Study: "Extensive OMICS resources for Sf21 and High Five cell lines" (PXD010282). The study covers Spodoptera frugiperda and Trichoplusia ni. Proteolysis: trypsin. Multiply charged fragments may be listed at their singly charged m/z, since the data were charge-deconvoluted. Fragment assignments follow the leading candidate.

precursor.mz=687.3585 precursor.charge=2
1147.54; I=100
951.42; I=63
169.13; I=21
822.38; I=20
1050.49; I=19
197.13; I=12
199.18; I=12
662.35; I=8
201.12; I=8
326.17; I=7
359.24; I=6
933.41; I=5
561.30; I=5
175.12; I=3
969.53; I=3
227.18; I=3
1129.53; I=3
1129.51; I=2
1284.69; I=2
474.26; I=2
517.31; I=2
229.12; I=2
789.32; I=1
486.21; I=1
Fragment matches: 1147.54 y(10); 951.42 y(8); 169.13 int(PV-28); 822.38 y(7); 1050.49 y(9); 197.13 int(PV); 199.18 a(2); 662.35 y(6); 201.12 int(VE-28); 326.17 int(PVE); 359.24 y(3); 933.41 y(8)-18; 561.30 y(5); 175.12 y(1); 227.18 b(2); 1129.53 y(10)-18; 229.12 int(VE)
Putative peptide: LLPVEC[Carbamidomethyl]TSDALR - 50% or LIPVEC[Carbamidomethyl]TSDALR - 50%
These differ only by I and L, which have the same mass.
Precursor neutral mass: 1372.702 Da